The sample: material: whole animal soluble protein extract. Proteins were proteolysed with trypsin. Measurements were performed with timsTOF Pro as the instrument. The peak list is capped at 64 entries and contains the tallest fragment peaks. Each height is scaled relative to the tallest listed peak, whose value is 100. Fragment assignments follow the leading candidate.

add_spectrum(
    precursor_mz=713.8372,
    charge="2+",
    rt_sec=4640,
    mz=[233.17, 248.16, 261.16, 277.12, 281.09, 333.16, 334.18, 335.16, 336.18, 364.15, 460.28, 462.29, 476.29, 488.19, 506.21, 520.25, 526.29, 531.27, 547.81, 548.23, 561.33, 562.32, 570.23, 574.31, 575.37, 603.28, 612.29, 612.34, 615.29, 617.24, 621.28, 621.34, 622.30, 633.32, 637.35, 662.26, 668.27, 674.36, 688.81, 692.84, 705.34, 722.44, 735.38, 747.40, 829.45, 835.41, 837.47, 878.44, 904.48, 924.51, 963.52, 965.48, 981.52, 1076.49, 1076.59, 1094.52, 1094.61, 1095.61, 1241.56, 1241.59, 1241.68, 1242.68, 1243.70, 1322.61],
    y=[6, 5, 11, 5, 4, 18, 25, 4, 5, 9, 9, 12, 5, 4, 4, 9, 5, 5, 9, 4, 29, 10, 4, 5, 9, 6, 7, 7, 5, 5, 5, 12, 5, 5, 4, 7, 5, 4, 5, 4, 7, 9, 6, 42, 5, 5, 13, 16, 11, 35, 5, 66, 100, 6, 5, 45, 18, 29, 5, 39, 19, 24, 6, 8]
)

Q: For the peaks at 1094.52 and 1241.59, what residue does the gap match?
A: Gap of 147.07 observed, consistent with residue mass 147.07 for phenylalanine (F).

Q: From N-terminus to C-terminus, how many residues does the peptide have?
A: 12 amino acid residues.

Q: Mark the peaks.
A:
  460.28 y4
  561.33 y5 +T
  747.40 y6 +W
  878.44 y7 +M
  965.48 y8 +S
  1094.52 y9 +E
  1241.59 y10 +F
  333.16 b3 +NAF
  612.29 y10-H2O²⁺
  662.26 b6-H2O
  364.15 internal FES
  506.21 internal SMWT

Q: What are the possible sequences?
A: {"NAFESMWTELAK": "very strong, 99%"}
Probably co-isolated: SVFLGSDFITITK, charge 2, m/z 714.39; its peaks: y2 248.16, b3 334.18, y4 462.29, y6 722.44, y7 837.47, y8 924.51, y9 981.52, y10 1094.61, y11 1241.68